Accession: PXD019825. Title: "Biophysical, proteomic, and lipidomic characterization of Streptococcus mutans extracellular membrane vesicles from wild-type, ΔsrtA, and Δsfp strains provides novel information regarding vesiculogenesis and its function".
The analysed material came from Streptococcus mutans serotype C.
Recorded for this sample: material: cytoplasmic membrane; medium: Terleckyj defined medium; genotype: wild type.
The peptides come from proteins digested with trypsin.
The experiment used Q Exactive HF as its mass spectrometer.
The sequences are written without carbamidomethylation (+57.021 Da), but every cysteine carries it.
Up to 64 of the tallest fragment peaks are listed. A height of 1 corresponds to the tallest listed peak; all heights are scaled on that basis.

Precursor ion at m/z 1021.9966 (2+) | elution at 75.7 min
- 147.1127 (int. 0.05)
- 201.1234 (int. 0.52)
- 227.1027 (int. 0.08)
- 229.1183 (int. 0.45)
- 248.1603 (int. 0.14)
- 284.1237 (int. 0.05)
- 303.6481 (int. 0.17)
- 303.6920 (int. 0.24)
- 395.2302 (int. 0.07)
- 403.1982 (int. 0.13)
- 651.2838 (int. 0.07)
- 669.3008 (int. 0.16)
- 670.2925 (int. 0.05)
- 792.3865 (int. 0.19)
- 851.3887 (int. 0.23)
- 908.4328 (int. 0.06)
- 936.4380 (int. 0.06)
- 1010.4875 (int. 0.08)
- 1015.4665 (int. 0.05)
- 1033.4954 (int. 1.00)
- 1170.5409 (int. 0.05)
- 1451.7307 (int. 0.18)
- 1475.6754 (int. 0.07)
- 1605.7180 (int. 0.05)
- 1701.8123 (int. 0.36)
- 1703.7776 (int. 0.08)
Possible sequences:
  DLLPEGFTHPGSPNGEFTK | firm
Mass error: +2.0 ppm
Matched intensity: 78%
Bond coverage: 10 of 18
Protein: Isoleucine--tRNA ligase (ileS, Q8DVD3)
Protein positions: 502-520
Taxon: Streptococcus mutans
Assignments: 147.1127 y(1) | 201.1234 a(2) | 227.1027 int. PE | 229.1183 b(2) | 248.1603 y(2) | 284.1237 int. PEG | 395.2302 y(3) | 669.3008 int. PEGFTH | 792.3865 y(7) | 851.3887 y(16) 2+ | 936.4380 y(9) | 1010.4875 b(9) | 1015.4665 y(10)-H2O | 1033.4954 y(10) | 1170.5409 y(11) | 1475.6754 y(14) | 1701.8123 y(16)